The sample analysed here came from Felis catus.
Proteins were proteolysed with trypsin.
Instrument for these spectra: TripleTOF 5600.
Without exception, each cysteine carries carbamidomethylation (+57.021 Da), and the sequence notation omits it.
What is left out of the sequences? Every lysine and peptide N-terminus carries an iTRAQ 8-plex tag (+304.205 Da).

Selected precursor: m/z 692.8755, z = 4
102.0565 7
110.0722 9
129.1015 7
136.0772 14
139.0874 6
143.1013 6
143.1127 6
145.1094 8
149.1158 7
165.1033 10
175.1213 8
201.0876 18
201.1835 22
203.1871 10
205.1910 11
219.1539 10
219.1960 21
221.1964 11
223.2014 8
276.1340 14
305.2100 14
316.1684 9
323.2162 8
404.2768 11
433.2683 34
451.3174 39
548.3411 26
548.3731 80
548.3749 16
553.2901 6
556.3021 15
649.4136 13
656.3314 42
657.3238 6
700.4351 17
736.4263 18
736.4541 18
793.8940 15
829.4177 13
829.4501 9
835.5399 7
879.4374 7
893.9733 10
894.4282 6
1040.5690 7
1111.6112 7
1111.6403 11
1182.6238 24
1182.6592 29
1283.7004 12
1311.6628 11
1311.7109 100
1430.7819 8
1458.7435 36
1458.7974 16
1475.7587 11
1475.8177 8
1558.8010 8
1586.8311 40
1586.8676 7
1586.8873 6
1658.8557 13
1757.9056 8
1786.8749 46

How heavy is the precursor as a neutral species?
By the relation M = (m/z − 1.00728) × 4, M is 2767.473 Da.

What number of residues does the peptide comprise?
It has 19 residues.

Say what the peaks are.
451.3174 is y1 | 548.3731 is y2 | 649.4136 is y3 | 736.4541 is y4 | 1111.6403 is y7 | 829.4501 is y12^2 | 433.2683 is b1 | 1040.5690 is b6 | 1111.6112 is b7 | 556.3021 is b7^2 | 1182.6592 is b8 | 1311.7109 is b9 | 1458.7435 is b10 | 1586.8311 is b11 | 829.4177 is b12^2 | 1786.8749 is b13 | 1283.7004 is a9 | 201.0876 is internal-EA | 276.1340 is internal-FQ | 305.2100 is intact tag

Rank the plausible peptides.
QPRPQEAAEFQAEFVSTPK
How sure: 0.99